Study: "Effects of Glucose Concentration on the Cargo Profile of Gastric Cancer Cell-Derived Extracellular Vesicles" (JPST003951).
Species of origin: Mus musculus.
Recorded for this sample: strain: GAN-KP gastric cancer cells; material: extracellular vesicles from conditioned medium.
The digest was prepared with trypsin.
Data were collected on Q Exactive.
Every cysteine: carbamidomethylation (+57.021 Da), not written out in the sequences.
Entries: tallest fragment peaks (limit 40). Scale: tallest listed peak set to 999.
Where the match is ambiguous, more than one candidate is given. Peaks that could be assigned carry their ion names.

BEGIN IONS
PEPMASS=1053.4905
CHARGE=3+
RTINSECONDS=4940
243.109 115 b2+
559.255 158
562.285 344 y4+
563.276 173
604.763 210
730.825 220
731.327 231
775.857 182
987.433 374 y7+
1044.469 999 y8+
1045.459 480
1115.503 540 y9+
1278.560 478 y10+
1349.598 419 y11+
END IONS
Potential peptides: {"NQM[Oxidation]STIAGDCLLSAAFIAYAGYFDQQMR": 0.90}
Modified residues: oxidation on M3; Precursor mass error: +6.0 ppm; Matched intensity: 66%; Bond coverage: 7 of 27; Protein match: Cytoplasmic dynein 1 heavy chain 1 (Dync1h1, Q9JHU4); Residues: 3496-3523; Neutral mass: 3157.450 Da; Stretches of unproven order: N1-Q2, M3-I17, Y22-D24, Q25-R28